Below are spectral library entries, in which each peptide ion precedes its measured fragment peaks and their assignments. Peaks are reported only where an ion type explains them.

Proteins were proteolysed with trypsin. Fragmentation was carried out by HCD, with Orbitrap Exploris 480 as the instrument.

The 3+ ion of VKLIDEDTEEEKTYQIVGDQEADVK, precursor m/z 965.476
101.07 ... 5% <immonium Q>;
129.10 ... 100% <y1-H2O>;
130.09 ... 5% <y1-NH3>;
147.11 ... 14% <y1>;
228.17 ... 41% <b2>;
246.18 ... 31% <y2>;
270.18 ... 14% <int(IVG)>;
323.24 ... 8% <b3-H2O>;
341.26 ... 18% <b3>;
355.27 ... 4% <int(KLI)>;
361.21 ... 5% <y3>;
426.34 ... 4% <a4>;
432.24 ... 6% <y4>;
454.34 ... 9% <b4>;
569.37 ... 17% <b5>;
689.34 ... 8% <y6>;
765.88 ... 4% <b13(2+)>;
804.37 ... 5% <y7>;
813.43 ... 6% <b7>;
861.39 ... 50% <y8>;
911.44 ... 6% <b15(2+)>;
960.46 ... 38% <y9>;
967.98 ... 9% <b16(2+)>;
1017.51 ... 8% <b17(2+)>;
1043.52 ... 4% <b9>;
1073.55 ... 20% <y10>;
1099.00 ... 5% <y19(2+)>;
1163.52 ... 10% <y20(2+)>;
1172.56 ... 6% <b10>;
1184.57 ... 4% <y11-NH3>;
1201.61 ... 13% <y11>;
1221.04 ... 8% <y21(2+)>;
1277.60 ... 19% <y22(2+)>;
1301.61 ... 9% <b11>;
1325.62 ... 11% <y23-NH3(2+)>;
1364.67 ... 9% <y12>;
1429.70 ... 5% <b12>;
1465.71 ... 9% <y13>
Confidence: 99%

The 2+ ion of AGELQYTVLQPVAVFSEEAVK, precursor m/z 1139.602
129.07 ... 3% <b2>;
147.11 ... 3% <y1>;
187.07 ... 3% <int(GE)>;
242.15 ... 6% <int(LQ)>;
258.11 ... 15% <b3>;
292.13 ... 2% <int(QY)>;
300.16 ... 3% <int(GEL)>;
343.20 ... 4% <a4>;
371.19 ... 14% <b4>;
405.21 ... 2% <int(LQY)>;
446.26 ... 3% <y4>;
481.24 ... 3% <b5-H2O>;
482.23 ... 3% <b5-NH3>;
499.25 ... 14% <b5>;
534.26 ... 2% <int(ELQY)>;
634.32 ... 4% <a6>;
645.29 ... 4% <b6-NH3>;
662.32 ... 18% <b6>;
745.35 ... 11% <b7-H2O>;
746.34 ... 4% <b7-NH3>;
763.36 ... 10% <b7>;
809.40 ... 13% <y7>;
844.42 ... 25% <b8-H2O>;
862.43 ... 16% <b8>;
908.48 ... 6% <y8>;
957.50 ... 7% <b9-H2O>;
975.51 ... 12% <b9>;
979.51 ... 8% <y9>;
1078.58 ... 2% <y10>;
1085.57 ... 4% <b10-H2O>;
1103.57 ... 10% <b10>;
1157.61 ... 2% <y11-H2O>;
1175.63 ... 100% <y11>;
1285.67 ... 3% <y12-H2O>;
1286.67 ... 15% <y12-NH3>;
1303.69 ... 31% <y12>;
1416.77 ... 48% <y13>;
1515.84 ... 18% <y14>;
1616.89 ... 26% <b15>;
1779.96 ... 14% <y16>;
1907.99 ... 3% <y17>
Confidence: 99%